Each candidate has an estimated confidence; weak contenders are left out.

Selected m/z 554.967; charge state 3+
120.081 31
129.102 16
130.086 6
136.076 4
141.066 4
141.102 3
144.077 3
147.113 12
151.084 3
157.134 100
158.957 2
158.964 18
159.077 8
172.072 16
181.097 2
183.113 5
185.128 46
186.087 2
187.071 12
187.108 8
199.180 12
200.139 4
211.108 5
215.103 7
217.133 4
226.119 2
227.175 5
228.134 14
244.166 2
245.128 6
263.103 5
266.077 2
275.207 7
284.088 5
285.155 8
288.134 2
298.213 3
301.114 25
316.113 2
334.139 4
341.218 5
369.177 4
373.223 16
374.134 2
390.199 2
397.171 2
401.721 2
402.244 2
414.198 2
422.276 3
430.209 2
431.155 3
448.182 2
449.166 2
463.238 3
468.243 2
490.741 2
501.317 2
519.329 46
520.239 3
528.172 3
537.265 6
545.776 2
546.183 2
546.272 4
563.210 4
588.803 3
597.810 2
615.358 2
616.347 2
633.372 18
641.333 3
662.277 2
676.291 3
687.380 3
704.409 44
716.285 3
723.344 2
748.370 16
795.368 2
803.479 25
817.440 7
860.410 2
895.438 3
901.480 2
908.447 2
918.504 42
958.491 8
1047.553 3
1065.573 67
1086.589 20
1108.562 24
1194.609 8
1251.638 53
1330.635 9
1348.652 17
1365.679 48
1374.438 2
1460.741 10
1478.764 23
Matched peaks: y1 +K at 147.113, y2 +K at 275.207, y3 +F at 422.276, y4 +P at 519.329, y5 +N at 633.372, y6 +A at 704.409, y7 +V at 803.479, y7^2 at 402.244, y8 +D at 918.504, y9 +F at 1065.573, y10 +E at 1194.609, y10^2 at 597.810, y11 +G at 1251.638, y12 +N at 1365.679, y13 +I at 1478.764, b2 +AL at 185.128, b3 +I at 298.213, b8 at 860.410, y1-18 at 129.102, y1-17 at 130.086, y4-18 at 501.317, y5-17 at 616.347, y6-17 at 687.380, y8-17 at 901.480, y9-18 at 1047.553, y10-18^2 at 588.803, y12-17 at 1348.652, y13-18 at 1460.741, a2 at 157.134, internal NG-28 at 144.077, internal GE-28 at 159.077, internal NG at 172.072, internal AN at 186.087, internal GE at 187.071, internal DV-28 at 187.108, internal LI-28 at 199.180, internal IN-28 at 200.139, internal DV at 215.103, internal PF-28 at 217.133, internal LI at 227.175, internal IN at 228.134, internal PF at 245.128, internal FD at 263.103, internal ING at 285.155, internal NGE at 301.114, internal GEF at 334.139, internal LIN at 341.218, internal PFK at 373.223, internal INGE at 414.198, internal ANPF at 430.209, internal NGEF at 448.182, internal GEFD at 449.166, Imm-F at 120.081
ID: ALINGEFDVANPFKK
Estimated confidence: 99%
Mods: none
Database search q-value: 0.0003
Source protein: Fe-S oxidoreductase (NCAV_0726, A0A2K5AQL7)
Protein's organism: Candidatus Nitrosocaldus
Stretches of unproven order: A1-L2

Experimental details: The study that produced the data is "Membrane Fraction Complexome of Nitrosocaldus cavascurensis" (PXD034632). The sample material stems from Candidatus Nitrosocaldus cavascurensis. The sample: material: cell membrane fraction; medium: freshwater medium with 1 mM ammonium chloride and 1 mM pyruvate; setting: bioreactor batch culture at 68 °C, pH 7.0; extract: n-dodecyl-beta-D-maltoside solubilized membrane proteins, blue-native PAGE gel bands. enzyme=trypsin. Acquisition instrument: Q Exactive HF. These are deconvoluted peaks, so an ion of higher charge, the precursor included, can appear at its 1+ m/z.